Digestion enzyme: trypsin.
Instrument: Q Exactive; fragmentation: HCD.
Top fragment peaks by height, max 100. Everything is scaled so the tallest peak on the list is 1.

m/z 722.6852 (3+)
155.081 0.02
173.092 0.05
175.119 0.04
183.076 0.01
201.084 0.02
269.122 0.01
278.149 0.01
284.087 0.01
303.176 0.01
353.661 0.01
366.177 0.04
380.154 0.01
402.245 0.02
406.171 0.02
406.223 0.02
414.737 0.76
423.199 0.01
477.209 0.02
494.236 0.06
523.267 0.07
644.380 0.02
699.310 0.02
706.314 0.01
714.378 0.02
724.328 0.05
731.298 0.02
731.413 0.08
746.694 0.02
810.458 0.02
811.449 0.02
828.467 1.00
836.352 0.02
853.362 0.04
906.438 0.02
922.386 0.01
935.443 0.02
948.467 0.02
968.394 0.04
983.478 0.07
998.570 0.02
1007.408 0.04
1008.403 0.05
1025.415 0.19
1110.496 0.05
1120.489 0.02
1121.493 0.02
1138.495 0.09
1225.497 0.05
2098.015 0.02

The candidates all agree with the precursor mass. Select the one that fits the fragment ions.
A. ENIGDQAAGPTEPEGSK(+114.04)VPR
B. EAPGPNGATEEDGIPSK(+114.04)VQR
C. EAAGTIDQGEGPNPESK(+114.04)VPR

EAPGPNGATEEDGIPSK(+114.04)VQR, labeled B.

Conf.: 98%
Peak annotations: int PG = 155.08 | a2 = 173.09 | y1 = 175.12 | b2-H2O = 183.08 | b2 = 201.08 | int GPN = 269.12 | y2 = 303.18 | int PGPN = 366.18 | y3 = 402.25 | y6-NH3++ = 406.22 | y6++ = 414.74 | int PGPNG = 423.20 | int PGPNGA = 494.24 | y4 = 644.38 | y5-NH3 = 714.38 | y5 = 731.41 | y6-H2O = 810.46 | y6-NH3 = 811.45 | y6 = 828.47 | y16++ = 906.44 | y18++ = 983.48 | y8 = 998.57 | b13 = 1225.50